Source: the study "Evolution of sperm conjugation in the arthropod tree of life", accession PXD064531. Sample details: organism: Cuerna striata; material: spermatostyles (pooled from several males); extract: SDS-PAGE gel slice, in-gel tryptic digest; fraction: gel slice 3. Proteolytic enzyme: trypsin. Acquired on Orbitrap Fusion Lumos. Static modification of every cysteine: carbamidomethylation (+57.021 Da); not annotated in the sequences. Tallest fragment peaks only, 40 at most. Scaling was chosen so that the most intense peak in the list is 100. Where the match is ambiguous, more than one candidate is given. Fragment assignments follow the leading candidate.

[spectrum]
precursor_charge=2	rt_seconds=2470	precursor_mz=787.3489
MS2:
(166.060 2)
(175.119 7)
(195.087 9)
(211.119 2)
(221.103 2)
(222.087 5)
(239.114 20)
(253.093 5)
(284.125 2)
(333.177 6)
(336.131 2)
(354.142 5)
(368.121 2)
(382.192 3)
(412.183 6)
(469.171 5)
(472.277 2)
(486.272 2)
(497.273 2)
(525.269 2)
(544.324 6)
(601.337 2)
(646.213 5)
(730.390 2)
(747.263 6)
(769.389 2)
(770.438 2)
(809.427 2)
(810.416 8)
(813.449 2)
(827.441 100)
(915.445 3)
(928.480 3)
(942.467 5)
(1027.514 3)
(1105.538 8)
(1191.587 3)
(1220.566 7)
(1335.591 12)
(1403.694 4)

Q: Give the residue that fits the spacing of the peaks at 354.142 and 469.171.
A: Between the peaks lies a gap of 115.029, matching aspartate (D), for which the residue mass is 115.027.

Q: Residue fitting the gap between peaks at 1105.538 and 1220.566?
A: A residue mass of 115.027, that of aspartate (D), matches the observed gap of 115.028.

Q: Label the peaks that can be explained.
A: y1 +R = 175.119 | y4 +QIQ = 544.324 | y6 +GE = 730.390 | y7 +P = 827.441 | y8 +D = 942.467 | y9 +Y = 1105.538 | y10 +D = 1220.566 | y11 +D = 1335.591 | b2 +TH = 239.114 | b3 +D = 354.142 | b4 +D = 469.171 | b6 +YD = 747.263 | y7-H2O = 809.427 | y7-NH3 = 810.416 | b2-H2O = 221.103 | b3-H2O = 336.131 | a2 = 211.119 | int HD = 253.093 | int PGE = 284.125 | int HDD = 368.121 | int PGEQ = 412.183 | int PGEQI = 525.269

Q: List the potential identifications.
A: THDDYDPGEQIQR - very strong